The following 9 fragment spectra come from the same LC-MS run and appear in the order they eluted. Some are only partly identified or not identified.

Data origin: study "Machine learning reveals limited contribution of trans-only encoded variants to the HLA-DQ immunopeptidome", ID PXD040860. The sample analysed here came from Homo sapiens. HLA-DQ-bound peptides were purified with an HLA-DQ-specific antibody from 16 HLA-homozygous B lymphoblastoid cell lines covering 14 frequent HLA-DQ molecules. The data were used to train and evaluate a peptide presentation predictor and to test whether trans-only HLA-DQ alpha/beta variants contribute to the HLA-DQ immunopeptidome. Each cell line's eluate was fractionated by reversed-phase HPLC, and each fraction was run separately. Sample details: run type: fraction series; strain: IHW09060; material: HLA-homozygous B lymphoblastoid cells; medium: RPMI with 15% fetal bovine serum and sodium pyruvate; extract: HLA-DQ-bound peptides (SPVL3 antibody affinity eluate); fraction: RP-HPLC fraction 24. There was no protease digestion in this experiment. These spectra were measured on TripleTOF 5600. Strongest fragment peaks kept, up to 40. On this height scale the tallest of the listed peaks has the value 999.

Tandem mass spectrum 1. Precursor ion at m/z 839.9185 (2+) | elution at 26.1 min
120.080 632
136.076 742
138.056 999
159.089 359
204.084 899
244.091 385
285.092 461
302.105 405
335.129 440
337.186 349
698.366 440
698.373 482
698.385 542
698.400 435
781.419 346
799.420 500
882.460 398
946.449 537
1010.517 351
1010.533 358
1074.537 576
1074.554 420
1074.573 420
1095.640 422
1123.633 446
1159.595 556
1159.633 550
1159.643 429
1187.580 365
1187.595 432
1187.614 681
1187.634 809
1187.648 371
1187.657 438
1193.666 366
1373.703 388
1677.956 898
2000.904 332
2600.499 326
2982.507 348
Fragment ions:
* 159.089 = imm(W)
* 698.385 = b6
* 781.419 = b7-H2O
* 799.420 = b7
* 882.460 = b8-CH4SO
* 946.449 = b8
* 1010.533 = b9-CH4SO
* 1074.537 = b9
* 1159.633 = a10
* 1187.614 = b10
* 1373.703 = b11
Interpretation: VDDRLVTM(ox)QIWDTA
Reliability: good
Chemical formula: C72H115N19O25S | Precursor mass error: +11.4 ppm | Protein match: Ras-related protein Rab-7a (RAB7A, P51149) | Organism: Homo sapiens | Measured neutral mass: 1677.822 Da

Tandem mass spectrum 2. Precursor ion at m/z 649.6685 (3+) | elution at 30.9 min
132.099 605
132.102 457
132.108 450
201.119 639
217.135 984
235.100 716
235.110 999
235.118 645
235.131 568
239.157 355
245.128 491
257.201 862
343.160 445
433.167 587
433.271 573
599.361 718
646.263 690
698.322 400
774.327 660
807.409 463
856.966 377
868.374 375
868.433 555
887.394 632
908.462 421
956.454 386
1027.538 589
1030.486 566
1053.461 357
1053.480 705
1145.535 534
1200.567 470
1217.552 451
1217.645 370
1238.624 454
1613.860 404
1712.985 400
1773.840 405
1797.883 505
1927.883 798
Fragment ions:
* 132.102 = y1
* 217.135 = a2
* 235.110 = y2
* 245.128 = b2
* 774.327 = b7
* 807.409 = b15²⁺
* 856.966 = b16²⁺
* 887.394 = b8
* 908.462 = b17²⁺
* 1200.567 = b11
* 1613.860 = b15
* 1797.883 = b17-H2O
Interpretation: FPPSSEELQANKATLVCL
Reliability: good
Chemical formula: C86H139N21O28S | Precursor mass error: +0.9 ppm | Measured neutral mass: 1945.984 Da

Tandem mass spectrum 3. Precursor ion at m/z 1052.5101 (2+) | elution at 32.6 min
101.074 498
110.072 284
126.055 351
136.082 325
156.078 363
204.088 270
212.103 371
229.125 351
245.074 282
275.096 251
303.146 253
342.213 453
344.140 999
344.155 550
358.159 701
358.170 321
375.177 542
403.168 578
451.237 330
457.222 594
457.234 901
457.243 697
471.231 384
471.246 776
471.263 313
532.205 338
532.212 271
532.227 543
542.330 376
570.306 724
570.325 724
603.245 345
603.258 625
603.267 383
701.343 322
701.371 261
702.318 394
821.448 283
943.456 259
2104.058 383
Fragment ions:
* 101.074 = imm(Q)
* 110.072 = imm(H)
* 156.078 = y1
* 303.146 = y2
* 375.177 = a4
* 403.168 = b4
* 532.212 = b5
* 603.258 = b6
* 702.318 = b7
* 943.456 = b10-H2O
Interpretation: (pyro)-QPGHEAVTSAVDQLQQEFH
Reliability: good
Chemical formula: C91H134N26O32 | Precursor mass error: +19.0 ppm | Protein match: CD151 antigen (CD151, P48509) | Organism: Homo sapiens | Measured neutral mass: 2103.006 Da

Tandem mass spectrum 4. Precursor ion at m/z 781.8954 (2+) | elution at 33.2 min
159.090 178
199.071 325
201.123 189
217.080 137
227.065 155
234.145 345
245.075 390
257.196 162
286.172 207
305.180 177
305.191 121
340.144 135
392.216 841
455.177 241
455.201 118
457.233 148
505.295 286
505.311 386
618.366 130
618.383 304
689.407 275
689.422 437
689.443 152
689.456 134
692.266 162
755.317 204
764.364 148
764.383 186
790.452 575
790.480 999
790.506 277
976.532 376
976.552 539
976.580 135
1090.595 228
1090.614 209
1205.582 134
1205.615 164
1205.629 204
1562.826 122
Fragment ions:
* 159.090 = imm(W)
* 201.123 = int(IS)
* 217.080 = a2
* 227.065 = b2-H2O
* 234.145 = y2
* 245.075 = b2
* 286.172 = int(TAL)
* 305.180 = y3
* 340.144 = b3-H2O
* 392.216 = y4
* 455.177 = b4-H2O
* 505.295 = y5
* 618.383 = y6
* 689.422 = y7
* 755.317 = b6-H2O
* 790.480 = y8
* 976.552 = y9
* 1090.595 = y10
* 1205.615 = y11
Interpretation: EDLDNWTALISASK
Reliability: firm
Chemical formula: C68H107N17O25 | Precursor mass error: +8.9 ppm | Protein match: Kinase D-interacting substrate of 220 kDa (KIDINS220, Q9ULH0) | Organism: Homo sapiens | Measured neutral mass: 1561.776 Da

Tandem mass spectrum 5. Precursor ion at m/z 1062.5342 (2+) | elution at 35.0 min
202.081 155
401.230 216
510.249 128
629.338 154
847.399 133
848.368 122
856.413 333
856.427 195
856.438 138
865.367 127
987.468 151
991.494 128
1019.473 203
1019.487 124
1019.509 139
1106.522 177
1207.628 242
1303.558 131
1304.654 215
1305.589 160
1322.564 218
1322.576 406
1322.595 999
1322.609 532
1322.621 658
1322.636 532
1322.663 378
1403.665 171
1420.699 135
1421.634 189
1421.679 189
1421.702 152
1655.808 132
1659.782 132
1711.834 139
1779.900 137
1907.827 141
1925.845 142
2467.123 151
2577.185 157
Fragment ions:
* 856.427 = b7
* 991.494 = a8
* 1019.487 = b8
* 1106.522 = b9
* 1322.595 = b11
* 1403.665 = b12-H2O
* 1421.679 = b12
* 1779.900 = y16
Interpretation: (ac)-SSQIRQNYSTDVEAAVNSL
Reliability: good
Chemical formula: C88H142N26O35 | Precursor mass error: +19.2 ppm | Protein match: Ferritin light chain (FTL, P02792) | Organism: Homo sapiens | Measured neutral mass: 2123.054 Da

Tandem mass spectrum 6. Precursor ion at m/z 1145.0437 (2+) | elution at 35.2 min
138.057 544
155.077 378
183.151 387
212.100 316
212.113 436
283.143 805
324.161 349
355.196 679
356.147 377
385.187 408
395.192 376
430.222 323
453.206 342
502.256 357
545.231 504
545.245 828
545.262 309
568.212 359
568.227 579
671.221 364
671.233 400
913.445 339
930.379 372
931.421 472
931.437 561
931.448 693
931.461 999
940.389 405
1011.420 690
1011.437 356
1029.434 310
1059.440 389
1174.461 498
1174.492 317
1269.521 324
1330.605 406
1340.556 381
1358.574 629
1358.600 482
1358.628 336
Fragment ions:
* 283.143 = int(PNA)
* 324.161 = int(PPE)
* 356.147 = int(PEE)
* 395.192 = b4
* 453.206 = int(PPEE)
* 502.256 = y5
* 545.231 = int(PNAFD)
* 568.227 = int(PPEED)
* 671.233 = int(PPEEDC)
* 913.445 = y9-H2O
* 930.379 = b9
* 931.448 = y9
* 1011.420 = b10-H2O
* 1029.434 = b10
* 1330.605 = a13
* 1340.556 = b13-H2O
* 1358.574 = b13
Interpretation: APPEEDCTSVTDLPNAFDGPIT
Reliability: tentative
Measured neutral mass: 2288.073 Da

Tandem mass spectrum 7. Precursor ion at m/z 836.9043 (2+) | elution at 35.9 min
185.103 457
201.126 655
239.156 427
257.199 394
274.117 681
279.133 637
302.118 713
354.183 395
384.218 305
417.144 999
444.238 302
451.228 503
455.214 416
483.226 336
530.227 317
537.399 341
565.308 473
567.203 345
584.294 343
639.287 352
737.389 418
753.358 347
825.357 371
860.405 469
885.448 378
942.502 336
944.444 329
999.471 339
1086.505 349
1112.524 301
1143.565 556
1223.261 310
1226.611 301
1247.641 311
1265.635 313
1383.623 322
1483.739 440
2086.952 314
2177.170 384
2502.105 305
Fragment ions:
* 274.117 = a2
* 279.133 = y2
* 302.118 = b2
* 417.144 = b3
* 530.227 = b4
* 565.308 = y5
* 737.389 = y7
* 1143.565 = y11
Interpretation: DWDLSTAFATASKPY
Reliability: good
Chemical formula: C77H109N17O25 | Precursor mass error: +9.6 ppm | Protein match: TBC1 domain family member 25 (TBC1D25, Q3MII6) | Organism: Homo sapiens | Measured neutral mass: 1671.794 Da

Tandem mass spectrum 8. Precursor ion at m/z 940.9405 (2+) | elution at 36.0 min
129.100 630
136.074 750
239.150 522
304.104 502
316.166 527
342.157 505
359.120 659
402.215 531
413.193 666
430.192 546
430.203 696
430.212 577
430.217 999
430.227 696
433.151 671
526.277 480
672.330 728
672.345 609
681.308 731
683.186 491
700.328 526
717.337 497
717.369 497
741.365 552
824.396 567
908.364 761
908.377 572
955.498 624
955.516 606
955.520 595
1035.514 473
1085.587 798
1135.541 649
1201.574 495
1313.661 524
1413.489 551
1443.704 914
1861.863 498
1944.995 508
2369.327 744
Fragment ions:
* 304.104 = y3-H2O
* 316.166 = int(PFA)
* 342.157 = b3-NH3
* 359.120 = int(DNE)
* 402.215 = a4
* 413.193 = b4-NH3
* 430.212 = b4
* 526.277 = b5-NH3
* 672.330 = b6
* 741.365 = b7-H2O
* 908.364 = y8
* 955.498 = b9-H2O
* 1201.574 = b11
Interpretation: NPFALESTILDNEDSDT
Reliability: good
Chemical formula: C79H121N19O34 | Precursor mass error: +18.1 ppm | Protein match: Excitatory amino acid transporter 3 (SLC1A1, P43005) | Organism: Homo sapiens | Measured neutral mass: 1879.866 Da

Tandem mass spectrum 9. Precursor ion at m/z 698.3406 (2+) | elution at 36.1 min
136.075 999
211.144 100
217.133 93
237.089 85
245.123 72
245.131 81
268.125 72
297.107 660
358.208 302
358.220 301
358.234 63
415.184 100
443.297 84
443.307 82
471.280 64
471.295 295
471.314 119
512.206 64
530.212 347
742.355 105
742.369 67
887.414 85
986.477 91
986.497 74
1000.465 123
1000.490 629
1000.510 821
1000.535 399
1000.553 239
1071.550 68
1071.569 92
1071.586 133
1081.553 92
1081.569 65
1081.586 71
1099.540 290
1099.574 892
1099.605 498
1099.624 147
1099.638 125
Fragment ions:
* 136.075 = imm(Y)
* 211.144 = b2
* 217.133 = int(PF-CO)
* 245.131 = int(PF)
* 297.107 = y2
* 358.208 = b3
* 415.184 = int(PSTE)
* 443.297 = a4
* 471.295 = b4
* 530.212 = int(PSTED)
* 1000.490 = b9
* 1071.569 = a10
* 1081.553 = b10-H2O
* 1099.574 = b10
Interpretation: LPFLPSTEDVYD
Reliability: good
Chemical formula: C65H94N12O22 | Precursor mass error: +4.4 ppm | Protein match: HLA class II histocompatibility antigen, DR alpha chain (HLA-DRA, P01903) | Organism: Homo sapiens | Measured neutral mass: 1394.667 Da